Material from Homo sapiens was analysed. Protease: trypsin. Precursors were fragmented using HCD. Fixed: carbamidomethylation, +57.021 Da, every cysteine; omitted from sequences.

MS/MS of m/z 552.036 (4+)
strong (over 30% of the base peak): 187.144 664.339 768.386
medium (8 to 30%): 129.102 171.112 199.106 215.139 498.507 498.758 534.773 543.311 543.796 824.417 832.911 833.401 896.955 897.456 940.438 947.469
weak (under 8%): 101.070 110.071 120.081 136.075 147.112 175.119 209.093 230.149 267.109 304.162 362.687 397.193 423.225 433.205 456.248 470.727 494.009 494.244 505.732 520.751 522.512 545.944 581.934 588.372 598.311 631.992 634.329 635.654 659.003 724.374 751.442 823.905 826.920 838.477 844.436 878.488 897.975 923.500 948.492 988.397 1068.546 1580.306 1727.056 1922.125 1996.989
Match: TIPTKEPEQIKSEYKEER
Confidence: 99%
PTMs: none; Chemical formula: C96H157N25O34; Theoretical neutral mass: 2204.1325 Da; Share of listed intensity explained: 67%; Backbone bonds with an ion: 11 of 17; From protein: Protein prune homolog 2 (PRUNE2, Q8WUY3)
Peak identities:
immonium Q	101.070
immonium Y	136.075
PT-CO internal	171.112
y1+	175.119
a2+	187.144
PT internal	199.106
b2+	215.139
TK internal	230.149
y2+	304.162
y5++	362.687
y3+	433.205
PTKE internal	456.248
y7++	470.727
y16++++	498.507
y16++++ 13C	498.758
y8++	534.773
y14+++	598.311
y15+++	631.992
y16+++	664.339
y5+	724.374
y12++	768.386
y13-H2O++	823.905
y13++	832.911
y14++	896.955
y14++ 13C	897.456
y7+	940.438
y15++	947.469
y8+	1068.546